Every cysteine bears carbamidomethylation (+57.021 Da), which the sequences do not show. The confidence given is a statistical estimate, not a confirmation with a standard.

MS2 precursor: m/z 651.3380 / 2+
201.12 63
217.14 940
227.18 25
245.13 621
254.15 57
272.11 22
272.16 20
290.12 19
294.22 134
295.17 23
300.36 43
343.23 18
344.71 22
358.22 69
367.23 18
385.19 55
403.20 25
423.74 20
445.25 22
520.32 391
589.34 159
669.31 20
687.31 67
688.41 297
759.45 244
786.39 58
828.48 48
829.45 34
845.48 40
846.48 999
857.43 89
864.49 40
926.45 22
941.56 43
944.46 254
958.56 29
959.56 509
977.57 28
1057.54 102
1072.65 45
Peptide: MLISAVS[Phospho]PEIR[Label:13C(6)]
How sure: very high, 99%
Modified residues: phosphorylation on S7 and a heavy SILAC label on R11 | Formula: C47[13C]6H95N14O19PS | Precursor mass error: +4.4 ppm | Bonds covered: 6 of 10 | From protein: Transcription factor E2F8 (E2F8, A0AVK6) | Location: 65-75 | Species: Homo sapiens | Precursor neutral mass: 1300.661 Da | Residues the ladder does not order: M1-L2, V6-S7, P8-E9, I10-R11
Annotated peaks:
201.12: internal IS
217.14: a2
227.18: internal LI
245.13: b2
254.15: internal ISA-18
272.16: internal ISA
294.22: y2
295.17: y5-98^2
344.71: y6-98^2
358.22: b3
423.74: y8-98^2
445.25: b4
520.32: y4
589.34: y5-98
669.31: y5-18
688.41: y6-98
759.45: y7-98
786.39: y6
846.48: y8-98
857.43: y7
926.45: y8-18
944.46: y8
959.56: y9-98
1057.54: y9
1072.65: y10-98

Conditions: This sample is of Homo sapiens origin. Peptides were generated by digestion with trypsin. Spectra were acquired by HCD fragmentation; the instrument was Q Exactive HF-X.